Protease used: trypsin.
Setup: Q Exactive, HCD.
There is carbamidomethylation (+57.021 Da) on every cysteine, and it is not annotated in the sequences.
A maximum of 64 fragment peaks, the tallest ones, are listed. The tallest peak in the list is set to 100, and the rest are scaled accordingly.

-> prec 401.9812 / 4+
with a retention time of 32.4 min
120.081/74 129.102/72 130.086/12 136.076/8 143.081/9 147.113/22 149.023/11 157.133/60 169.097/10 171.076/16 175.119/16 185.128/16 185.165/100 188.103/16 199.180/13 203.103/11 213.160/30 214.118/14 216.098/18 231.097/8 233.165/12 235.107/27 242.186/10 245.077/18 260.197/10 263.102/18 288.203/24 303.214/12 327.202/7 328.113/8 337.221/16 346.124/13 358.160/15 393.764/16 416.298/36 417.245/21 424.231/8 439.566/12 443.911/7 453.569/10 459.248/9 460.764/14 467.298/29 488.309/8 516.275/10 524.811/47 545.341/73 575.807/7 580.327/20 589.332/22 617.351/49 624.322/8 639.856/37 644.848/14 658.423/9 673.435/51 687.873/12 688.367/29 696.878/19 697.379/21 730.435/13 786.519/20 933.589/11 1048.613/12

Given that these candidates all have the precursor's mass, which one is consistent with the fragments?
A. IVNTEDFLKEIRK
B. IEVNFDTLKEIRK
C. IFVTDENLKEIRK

A (IVNTEDFLKEIRK).

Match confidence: 0.99
Peaks accounted for:
ion	m/z
immonium F	120.081
y1-H2O	129.102
y1-NH3	130.086
y1	147.113
a2	185.165
internal NT-CO	188.103
internal TE-CO	203.103
b2	213.160
internal VN	214.118
internal NT	216.098
internal TE	231.097
internal DF-CO	235.107
internal LK	242.186
internal ED	245.077
internal DF	263.102
y2	303.214
b3	327.202
internal TED-H2O	328.113
y5++	337.221
internal TED	346.124
y6++	393.764
y3	416.298
y7++	467.298
y8++	524.811
y4	545.341
y9-H2O++	580.327
y9++	589.332
y10++	639.856
y5	673.435
y11-H2O++	687.873
y11-NH3++	688.367
y11++	696.878
y11++ M+1	697.379
y6	786.519
y7	933.589
y8	1048.613